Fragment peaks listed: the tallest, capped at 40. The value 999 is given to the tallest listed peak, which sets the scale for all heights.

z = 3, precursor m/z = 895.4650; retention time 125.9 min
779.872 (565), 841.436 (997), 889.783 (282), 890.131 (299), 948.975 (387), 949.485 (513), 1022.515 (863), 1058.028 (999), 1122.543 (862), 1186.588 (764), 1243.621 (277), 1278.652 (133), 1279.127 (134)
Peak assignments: 841.436 y15++; 889.783 parent-NH3+++; 948.975 y17++; 1022.515 y18++; 1058.028 y19++; 1122.543 y20++; 1186.588 y21++; 1278.652 y23++
Proposed sequence: KAIQEAFSQPGELDIDRVNAQQAR, strong, 90%
Mods: none | Molecular formula: C114H186N36O39 | Theoretical neutral mass: 2683.3678 Da | Precursor error: +2.0 ppm | Backbone bonds with an ion: 7 of 23 | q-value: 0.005 | Taxon: Pseudomonas putida | Precursor neutral mass: 2683.373 Da | Stretches of unproven order: A2-I3, S8-Q9, P10-R24

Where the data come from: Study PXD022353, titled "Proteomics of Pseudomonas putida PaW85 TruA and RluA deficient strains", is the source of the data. Source species: Pseudomonas putida KT2440. Sample details: strain: PaW85 (KT2440 isogenic); material: whole cells; genotype: wild type; medium: M9 glucose + casamino acids; time: mid-log phase. Digestion enzyme: trypsin. Which instrument? LTQ Orbitrap XL.